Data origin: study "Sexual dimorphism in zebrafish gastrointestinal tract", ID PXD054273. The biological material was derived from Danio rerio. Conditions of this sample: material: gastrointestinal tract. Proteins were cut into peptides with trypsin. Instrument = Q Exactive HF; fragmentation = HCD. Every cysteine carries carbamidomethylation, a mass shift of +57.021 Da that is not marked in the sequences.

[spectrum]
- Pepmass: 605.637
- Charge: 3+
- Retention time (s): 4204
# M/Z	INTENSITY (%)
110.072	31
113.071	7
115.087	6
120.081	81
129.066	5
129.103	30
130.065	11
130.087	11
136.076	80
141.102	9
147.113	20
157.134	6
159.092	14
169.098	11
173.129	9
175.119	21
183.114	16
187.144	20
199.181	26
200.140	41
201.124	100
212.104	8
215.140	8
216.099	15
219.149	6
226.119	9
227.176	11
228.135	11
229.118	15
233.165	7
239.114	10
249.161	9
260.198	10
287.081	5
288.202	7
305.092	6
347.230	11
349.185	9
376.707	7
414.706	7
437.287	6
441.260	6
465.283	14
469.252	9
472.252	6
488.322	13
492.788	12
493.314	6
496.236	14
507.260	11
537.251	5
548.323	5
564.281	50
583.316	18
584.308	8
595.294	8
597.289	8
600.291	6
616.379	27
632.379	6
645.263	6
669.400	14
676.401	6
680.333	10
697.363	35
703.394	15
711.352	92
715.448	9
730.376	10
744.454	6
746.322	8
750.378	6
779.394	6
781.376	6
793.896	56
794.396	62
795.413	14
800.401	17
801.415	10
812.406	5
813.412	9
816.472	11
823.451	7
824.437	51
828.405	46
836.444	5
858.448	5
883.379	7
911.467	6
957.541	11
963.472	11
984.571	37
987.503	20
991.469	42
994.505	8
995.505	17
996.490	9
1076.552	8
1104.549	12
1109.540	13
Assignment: DLSRPQMYLFGCSLK, probability 0.99
Formula: C80H127N21O23S2
Bonds covered: 12 of 14
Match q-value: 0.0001
From protein: Nucleophosmin (npm1b, Q566X7)
Position in protein: 16-30
Species: Danio rerio
Neutral mass: 1813.889 Da
Order not fixed by the main ion series: D1-L2, P5-Q6
What each peak is:
mz,ion
147.113,y1 +K
260.198,y2 +L
347.230,y3 +S
507.260,y4 +C
564.281,y5 +G
711.352,y6 +F
824.437,y7 +L
987.503,y8 +Y
750.378,y12^2+
793.896,y13^2+ +S
229.118,b2 +DL
472.252,b4 +SR
697.363,b6 +PQ
349.185,b6^2+
828.405,b7 +M
414.706,b7^2+
991.469,b8 +Y
496.236,b8^2+
1104.549,b9 +L
129.103,y1-H2O
130.087,y1-NH3
680.333,b6-NH3
201.124,a2
963.472,a8
1076.552,a9
226.119,internal PQ
287.081,internal GCS-H2O
305.092,internal GCS
469.252,internal SRPQ
120.081,Imm-F
136.076,Imm-Y
794.396,y13^2+ M+1